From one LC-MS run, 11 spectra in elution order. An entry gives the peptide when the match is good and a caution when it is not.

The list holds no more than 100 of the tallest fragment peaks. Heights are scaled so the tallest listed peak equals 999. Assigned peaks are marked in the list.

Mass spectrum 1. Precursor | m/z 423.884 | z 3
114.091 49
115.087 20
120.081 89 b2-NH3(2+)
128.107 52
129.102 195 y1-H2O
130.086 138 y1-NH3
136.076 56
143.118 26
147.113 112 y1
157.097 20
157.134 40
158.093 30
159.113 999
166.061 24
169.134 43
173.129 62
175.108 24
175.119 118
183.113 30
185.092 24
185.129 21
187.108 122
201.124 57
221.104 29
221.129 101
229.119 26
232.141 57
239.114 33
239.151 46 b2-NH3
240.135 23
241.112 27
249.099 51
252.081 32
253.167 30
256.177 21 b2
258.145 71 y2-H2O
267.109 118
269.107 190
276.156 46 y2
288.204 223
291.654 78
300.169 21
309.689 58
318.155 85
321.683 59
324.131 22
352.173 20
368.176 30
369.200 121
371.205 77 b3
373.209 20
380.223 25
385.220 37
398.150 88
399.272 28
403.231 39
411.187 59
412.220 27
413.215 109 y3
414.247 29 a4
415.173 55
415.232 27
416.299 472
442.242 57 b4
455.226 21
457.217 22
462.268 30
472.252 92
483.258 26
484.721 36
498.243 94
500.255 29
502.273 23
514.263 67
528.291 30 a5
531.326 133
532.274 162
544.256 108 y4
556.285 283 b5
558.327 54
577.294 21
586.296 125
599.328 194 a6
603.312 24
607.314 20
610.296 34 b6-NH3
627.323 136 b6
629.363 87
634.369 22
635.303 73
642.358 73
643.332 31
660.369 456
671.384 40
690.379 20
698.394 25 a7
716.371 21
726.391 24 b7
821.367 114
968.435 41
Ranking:
#1 VRN(+0.98)ANAVMHEK	very high, 98%
From protein: Small ribosomal subunit protein uS8 (rpsH, Q8RIH0) | Protein's organism: Fusobacterium nucleatum

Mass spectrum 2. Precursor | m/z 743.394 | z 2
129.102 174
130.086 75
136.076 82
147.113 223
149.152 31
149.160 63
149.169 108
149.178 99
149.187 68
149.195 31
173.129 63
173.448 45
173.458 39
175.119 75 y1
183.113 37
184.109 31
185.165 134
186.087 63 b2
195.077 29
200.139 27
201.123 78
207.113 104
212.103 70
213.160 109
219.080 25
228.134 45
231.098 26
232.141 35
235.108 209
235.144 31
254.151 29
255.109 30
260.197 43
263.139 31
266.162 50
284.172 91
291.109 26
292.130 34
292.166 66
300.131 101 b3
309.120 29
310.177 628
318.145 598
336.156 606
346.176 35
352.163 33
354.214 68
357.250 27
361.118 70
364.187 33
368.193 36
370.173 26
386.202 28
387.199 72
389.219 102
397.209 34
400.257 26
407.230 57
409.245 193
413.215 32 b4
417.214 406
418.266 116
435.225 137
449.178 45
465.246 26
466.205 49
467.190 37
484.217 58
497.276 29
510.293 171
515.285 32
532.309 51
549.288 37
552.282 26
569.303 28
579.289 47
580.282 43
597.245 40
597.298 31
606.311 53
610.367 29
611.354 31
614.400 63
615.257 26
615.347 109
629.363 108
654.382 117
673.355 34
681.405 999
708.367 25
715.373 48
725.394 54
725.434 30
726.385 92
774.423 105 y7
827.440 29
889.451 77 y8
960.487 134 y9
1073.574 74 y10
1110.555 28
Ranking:
#1 ANNLLAN(+0.98)NTAQGKR	low, 45%
#2 something unlisted	low, 55%

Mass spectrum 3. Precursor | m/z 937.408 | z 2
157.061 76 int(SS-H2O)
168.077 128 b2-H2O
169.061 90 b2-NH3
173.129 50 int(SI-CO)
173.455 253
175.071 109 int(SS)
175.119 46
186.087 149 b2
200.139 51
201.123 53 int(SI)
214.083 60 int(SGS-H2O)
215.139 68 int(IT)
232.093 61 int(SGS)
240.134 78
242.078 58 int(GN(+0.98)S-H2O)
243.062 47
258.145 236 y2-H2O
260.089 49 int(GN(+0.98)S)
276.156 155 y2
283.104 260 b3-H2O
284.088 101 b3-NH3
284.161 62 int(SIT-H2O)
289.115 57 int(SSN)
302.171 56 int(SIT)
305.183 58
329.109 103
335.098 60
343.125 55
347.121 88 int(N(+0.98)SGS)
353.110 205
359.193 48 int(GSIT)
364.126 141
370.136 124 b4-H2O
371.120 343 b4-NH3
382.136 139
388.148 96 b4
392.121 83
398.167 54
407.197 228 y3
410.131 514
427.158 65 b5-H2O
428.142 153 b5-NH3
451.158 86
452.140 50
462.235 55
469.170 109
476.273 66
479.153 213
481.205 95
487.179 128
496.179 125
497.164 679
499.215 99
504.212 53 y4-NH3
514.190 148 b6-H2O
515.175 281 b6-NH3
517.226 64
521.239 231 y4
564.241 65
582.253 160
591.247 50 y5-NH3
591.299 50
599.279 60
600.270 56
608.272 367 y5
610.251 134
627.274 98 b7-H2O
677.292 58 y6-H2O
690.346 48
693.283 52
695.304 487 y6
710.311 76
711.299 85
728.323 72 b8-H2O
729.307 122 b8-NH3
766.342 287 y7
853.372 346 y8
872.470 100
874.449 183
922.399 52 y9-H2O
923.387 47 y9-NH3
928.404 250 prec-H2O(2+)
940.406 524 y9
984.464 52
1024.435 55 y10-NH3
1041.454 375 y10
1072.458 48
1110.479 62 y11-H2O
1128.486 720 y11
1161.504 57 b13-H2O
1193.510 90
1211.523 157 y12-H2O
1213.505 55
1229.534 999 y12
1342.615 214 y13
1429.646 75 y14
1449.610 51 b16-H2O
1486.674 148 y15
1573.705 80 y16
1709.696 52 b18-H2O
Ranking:
#1 QGN(+0.98)SGSITSTSSASSNMEK	very high, 99%
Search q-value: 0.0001 | From protein: Complement resistance protein TraT (HMPREF0397_0203, D5RAG8) | Protein's organism: Fusobacterium nucleatum

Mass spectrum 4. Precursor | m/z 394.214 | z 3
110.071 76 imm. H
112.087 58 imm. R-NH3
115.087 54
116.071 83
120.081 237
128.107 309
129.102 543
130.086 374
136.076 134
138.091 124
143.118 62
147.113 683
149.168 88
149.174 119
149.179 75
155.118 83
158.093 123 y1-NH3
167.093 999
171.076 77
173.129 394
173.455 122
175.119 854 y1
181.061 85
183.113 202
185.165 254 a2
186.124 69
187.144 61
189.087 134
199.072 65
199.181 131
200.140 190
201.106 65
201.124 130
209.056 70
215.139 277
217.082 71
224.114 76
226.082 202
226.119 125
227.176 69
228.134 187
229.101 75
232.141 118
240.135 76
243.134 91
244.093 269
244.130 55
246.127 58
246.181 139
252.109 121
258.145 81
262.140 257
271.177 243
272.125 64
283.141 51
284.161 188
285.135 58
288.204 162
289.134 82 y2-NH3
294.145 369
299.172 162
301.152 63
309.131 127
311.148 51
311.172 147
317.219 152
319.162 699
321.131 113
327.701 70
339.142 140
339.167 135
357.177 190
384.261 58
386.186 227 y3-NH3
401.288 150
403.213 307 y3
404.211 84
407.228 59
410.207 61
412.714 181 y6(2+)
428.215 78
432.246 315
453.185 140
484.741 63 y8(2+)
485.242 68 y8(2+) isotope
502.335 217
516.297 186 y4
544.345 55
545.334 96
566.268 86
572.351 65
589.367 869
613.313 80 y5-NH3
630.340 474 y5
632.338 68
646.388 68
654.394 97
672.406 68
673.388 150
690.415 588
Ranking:
#1 IVSGH(+57.02)NLPMR	moderate, 70%
#2 something unlisted	very low, 30%

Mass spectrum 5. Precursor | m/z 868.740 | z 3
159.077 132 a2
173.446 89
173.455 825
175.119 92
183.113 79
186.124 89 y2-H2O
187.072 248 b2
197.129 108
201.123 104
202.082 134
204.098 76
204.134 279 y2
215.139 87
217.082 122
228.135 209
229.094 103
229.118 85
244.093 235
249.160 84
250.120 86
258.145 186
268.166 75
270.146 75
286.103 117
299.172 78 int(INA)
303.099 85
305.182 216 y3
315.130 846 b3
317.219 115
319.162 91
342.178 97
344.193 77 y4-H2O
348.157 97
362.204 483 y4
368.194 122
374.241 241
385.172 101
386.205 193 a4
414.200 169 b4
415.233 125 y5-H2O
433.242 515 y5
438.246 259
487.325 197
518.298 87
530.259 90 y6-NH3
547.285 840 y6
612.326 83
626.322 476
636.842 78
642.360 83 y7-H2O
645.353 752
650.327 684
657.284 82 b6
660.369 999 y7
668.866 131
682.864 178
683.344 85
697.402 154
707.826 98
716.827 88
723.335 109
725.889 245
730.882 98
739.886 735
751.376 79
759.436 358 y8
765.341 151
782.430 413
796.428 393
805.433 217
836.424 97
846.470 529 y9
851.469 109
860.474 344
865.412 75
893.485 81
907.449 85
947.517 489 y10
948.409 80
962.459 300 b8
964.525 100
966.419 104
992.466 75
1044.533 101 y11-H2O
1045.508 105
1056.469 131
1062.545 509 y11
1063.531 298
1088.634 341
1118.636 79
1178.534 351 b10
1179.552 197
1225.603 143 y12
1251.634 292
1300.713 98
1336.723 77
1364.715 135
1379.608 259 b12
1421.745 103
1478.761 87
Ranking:
#1 ADQVQDK(+14.02)YTDSNYDTSVINAGTGK	high, 85%
#2 something unlisted	very low, 15%
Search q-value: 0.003 | From protein: Autotransporter beta-domain protein (HMPREF0397_1159, D5RD74) | Protein's organism: Fusobacterium nucleatum

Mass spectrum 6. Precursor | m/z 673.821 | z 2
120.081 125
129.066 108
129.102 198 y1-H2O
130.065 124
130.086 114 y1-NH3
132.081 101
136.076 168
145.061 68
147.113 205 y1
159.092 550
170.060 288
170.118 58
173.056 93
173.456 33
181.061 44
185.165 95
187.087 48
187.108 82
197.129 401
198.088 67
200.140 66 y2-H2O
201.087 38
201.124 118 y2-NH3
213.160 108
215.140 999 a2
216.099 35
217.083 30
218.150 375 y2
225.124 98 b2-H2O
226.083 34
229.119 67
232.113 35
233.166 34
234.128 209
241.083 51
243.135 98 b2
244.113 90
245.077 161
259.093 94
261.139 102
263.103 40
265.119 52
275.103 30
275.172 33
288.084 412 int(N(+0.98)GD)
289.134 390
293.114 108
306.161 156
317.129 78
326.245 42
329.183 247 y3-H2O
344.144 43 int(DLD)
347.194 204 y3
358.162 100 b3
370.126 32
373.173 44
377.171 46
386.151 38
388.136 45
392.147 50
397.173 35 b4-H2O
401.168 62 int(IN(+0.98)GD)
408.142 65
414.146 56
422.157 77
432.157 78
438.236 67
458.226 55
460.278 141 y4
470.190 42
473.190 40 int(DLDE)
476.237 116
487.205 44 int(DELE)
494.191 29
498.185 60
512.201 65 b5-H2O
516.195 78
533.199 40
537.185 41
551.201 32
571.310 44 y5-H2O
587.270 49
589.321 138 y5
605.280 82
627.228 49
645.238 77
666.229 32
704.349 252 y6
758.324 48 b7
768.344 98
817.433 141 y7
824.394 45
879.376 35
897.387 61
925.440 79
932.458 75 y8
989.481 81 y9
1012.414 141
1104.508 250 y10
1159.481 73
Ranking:
#1 EIN(+0.98)GDLDELEAK	very high, 99%
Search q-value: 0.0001 | From protein: Glucokinase (HMPREF0397_1096, D5RD11) | Protein's organism: Fusobacterium nucleatum

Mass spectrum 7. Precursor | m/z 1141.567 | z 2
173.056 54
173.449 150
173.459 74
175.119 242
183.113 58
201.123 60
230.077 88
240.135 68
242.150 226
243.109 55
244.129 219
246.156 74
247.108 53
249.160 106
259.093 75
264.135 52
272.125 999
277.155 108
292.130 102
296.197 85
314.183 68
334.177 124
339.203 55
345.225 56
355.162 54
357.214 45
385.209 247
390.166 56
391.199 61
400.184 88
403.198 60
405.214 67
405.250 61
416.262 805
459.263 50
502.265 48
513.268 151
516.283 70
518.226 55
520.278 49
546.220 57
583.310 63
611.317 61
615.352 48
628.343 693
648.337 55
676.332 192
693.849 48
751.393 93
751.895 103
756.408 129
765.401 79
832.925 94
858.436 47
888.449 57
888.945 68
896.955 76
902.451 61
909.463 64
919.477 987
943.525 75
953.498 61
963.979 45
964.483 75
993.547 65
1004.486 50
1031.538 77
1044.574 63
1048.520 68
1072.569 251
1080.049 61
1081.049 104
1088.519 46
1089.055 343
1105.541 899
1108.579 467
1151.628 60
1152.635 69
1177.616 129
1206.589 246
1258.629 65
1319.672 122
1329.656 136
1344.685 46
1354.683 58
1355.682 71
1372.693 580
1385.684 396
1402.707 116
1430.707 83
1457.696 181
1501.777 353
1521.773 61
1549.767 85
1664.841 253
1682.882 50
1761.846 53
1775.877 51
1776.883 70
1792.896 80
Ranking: no confident match

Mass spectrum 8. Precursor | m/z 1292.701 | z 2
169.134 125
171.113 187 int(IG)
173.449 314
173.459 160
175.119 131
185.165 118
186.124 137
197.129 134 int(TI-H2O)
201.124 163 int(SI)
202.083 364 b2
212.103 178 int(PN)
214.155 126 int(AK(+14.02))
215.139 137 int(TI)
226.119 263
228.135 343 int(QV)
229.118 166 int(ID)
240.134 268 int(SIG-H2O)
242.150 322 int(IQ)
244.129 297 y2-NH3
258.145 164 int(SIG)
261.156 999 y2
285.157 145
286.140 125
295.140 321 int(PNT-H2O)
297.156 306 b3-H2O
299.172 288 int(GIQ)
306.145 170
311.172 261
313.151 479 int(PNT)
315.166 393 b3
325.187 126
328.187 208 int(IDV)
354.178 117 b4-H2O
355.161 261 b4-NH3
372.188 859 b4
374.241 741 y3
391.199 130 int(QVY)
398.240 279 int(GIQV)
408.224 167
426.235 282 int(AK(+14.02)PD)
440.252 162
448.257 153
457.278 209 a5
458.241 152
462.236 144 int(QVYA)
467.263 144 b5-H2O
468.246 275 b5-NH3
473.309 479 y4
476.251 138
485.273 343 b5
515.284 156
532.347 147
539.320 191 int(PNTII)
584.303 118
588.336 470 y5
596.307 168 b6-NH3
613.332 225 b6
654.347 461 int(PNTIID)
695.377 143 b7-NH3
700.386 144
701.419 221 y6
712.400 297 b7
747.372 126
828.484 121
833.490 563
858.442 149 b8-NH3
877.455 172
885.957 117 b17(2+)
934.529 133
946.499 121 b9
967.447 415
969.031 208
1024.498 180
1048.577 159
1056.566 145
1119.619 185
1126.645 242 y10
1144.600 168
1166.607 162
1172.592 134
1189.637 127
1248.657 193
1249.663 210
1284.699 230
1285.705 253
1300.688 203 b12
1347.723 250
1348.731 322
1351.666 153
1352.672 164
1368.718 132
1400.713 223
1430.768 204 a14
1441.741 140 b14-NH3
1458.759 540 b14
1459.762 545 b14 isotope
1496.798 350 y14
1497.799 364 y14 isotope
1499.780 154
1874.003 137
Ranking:
#1 NSIGIQVYAK(+14.02)PDSAPNTIIDVINK	high, 90%
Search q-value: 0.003 | From protein: Autotransporter beta-domain protein (HMPREF0397_1283, D5RDJ8) | Protein's organism: Fusobacterium nucleatum

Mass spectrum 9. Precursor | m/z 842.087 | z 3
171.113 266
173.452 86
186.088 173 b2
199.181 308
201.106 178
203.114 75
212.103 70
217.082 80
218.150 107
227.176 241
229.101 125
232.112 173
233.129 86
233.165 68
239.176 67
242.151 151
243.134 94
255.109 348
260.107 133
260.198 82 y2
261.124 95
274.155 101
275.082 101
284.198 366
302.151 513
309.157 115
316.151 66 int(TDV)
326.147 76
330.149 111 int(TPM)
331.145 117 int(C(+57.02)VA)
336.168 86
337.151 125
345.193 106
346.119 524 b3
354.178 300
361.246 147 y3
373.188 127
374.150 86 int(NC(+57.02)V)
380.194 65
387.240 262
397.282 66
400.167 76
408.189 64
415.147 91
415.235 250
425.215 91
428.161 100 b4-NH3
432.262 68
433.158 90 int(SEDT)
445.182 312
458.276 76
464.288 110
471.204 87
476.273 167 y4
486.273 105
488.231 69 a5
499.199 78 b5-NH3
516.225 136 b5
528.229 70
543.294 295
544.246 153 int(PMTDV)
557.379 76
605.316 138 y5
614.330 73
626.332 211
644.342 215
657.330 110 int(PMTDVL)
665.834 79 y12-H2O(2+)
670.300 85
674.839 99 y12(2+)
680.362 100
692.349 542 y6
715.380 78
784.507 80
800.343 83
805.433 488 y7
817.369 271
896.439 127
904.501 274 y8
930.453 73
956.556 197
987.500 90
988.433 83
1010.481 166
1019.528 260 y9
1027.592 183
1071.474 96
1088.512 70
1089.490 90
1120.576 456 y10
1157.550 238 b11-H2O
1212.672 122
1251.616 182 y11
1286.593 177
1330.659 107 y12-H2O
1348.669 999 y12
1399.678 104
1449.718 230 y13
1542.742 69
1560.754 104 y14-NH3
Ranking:
#1 ANC(+57.02)VAP(+15.99)GFIQTPMTDVLSEDTIK picked at isotope +1	moderate, 80%
#2 ANC(+57.02)VAPGFIQTPM(+15.99)TDVLSEDTIK picked at isotope +1	very low, 5%
From protein: 3-oxoacyl-[acyl-carrier-protein] reductase (fabG, D5RE93) | Protein's organism: Fusobacterium nucleatum

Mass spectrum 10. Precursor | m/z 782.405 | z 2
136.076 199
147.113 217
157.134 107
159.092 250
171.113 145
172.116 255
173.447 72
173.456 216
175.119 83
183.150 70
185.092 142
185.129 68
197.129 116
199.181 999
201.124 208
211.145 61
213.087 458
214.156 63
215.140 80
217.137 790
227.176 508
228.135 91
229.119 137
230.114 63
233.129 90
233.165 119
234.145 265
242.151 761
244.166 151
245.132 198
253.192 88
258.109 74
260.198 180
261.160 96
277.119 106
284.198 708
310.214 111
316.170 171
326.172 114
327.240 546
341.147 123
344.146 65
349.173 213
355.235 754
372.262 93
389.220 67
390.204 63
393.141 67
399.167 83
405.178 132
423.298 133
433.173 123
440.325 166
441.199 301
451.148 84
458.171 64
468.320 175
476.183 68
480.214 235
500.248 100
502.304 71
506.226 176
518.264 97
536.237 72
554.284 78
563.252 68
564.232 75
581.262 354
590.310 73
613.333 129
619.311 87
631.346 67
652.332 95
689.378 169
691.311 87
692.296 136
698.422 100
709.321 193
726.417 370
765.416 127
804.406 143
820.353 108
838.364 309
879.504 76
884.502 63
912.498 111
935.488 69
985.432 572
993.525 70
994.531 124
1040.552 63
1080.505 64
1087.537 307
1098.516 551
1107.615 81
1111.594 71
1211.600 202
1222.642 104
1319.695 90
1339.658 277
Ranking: no reliable match

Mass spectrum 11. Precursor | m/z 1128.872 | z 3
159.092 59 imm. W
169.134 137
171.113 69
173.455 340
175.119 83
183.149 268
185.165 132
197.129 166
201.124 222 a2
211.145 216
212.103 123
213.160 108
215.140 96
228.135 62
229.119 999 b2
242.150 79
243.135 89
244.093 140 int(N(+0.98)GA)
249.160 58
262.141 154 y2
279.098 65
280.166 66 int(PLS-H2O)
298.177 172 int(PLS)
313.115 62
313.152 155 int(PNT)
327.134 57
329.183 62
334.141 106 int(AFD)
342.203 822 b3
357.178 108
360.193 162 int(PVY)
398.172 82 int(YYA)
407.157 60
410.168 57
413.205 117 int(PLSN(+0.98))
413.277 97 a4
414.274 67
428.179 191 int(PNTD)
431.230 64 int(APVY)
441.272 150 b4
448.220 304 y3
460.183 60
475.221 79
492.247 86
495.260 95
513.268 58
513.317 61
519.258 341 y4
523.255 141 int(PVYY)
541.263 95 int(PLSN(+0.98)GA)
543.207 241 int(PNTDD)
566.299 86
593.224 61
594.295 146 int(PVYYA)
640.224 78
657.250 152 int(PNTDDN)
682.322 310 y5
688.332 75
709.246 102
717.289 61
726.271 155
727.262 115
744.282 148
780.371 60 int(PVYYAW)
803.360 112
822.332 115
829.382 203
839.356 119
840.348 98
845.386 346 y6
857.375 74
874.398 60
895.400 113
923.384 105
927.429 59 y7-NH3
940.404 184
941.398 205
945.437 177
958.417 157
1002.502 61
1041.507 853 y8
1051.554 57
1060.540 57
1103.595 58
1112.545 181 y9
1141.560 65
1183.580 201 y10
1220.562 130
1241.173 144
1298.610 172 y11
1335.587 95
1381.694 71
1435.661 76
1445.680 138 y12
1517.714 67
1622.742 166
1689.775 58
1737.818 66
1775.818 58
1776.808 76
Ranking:
#1 VELVPNTDDNSITPLSN(+0.98)GAFDAAPVYYAWDK picked at isotope +1	moderate, 80%
#2 VELVPNTDDN(+0.98)SITPLSNGAFDAAPVYYAWDK picked at isotope +1	very low, 5%
#3 something unlisted	very low, 15%
From protein: NMT1/THI5-like protein (HMPREF0397_0386, D5RB01) | Protein's organism: Fusobacterium nucleatum

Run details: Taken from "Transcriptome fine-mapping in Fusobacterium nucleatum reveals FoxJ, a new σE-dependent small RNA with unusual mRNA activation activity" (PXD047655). The sample material stems from Fusobacterium nucleatum subsp. nucleatum ATCC 23726. Sample conditions: strain: ATCC 23726; material: cells; genome: NZ_CP028109.1. Protein cleavage by trypsin. Acquisition details: instrument Orbitrap Fusion, fragmentation HCD.